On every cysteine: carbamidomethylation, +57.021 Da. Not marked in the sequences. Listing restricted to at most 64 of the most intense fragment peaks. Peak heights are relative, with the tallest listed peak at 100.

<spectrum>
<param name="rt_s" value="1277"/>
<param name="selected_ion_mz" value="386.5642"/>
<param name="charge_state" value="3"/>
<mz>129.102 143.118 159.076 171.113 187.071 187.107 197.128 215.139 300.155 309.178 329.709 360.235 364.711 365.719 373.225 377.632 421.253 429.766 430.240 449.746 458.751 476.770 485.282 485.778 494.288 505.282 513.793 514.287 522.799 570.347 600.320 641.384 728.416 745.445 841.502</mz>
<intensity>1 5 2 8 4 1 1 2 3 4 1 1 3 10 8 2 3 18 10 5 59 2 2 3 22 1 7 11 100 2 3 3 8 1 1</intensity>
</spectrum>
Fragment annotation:
y3 +GRK 360.235
y6^2+ +AAR 329.709
y7 +S 745.445
y7^2+ 373.225
y8^2+ +I 429.766
y9^2+ +E 494.288
y10^2+ +G 522.799
b2 +LG 171.113
b3 +E 300.155
y1-H2O 129.102
y5-NH3 570.347
y6-NH3 641.384
y7-NH3 728.416
y7-NH3^2+ 364.711
y8-NH3 841.502
y8-NH3^2+ 421.253
y9-H2O^2+ 485.282
y9-NH3^2+ 485.778
y10-H2O^2+ 513.793
y10-NH3^2+ 514.287
a2 143.118
internal SA 159.076
internal GE 187.071
Putative peptide: LGEISAARGRK
Confidence in the match: very strong, 99%
Modifications: none
Calculated monoisotopic mass: 1156.6677 Da
Mass error: +2.7 ppm
Intensity explained: 69%
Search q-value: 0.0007
Protein: Eukaryotic translation initiation factor 3 subunit C (LOC113503061, A0A7E5WK01)
Protein positions: 312-322
Species: Trichoplusia ni
Measured neutral mass: 1156.671 Da

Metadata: Organism(s): Trichoplusia ni. Proteolysis was carried out with trypsin. Acquisition details: instrument Orbitrap Exploris 480, fragmentation HCD.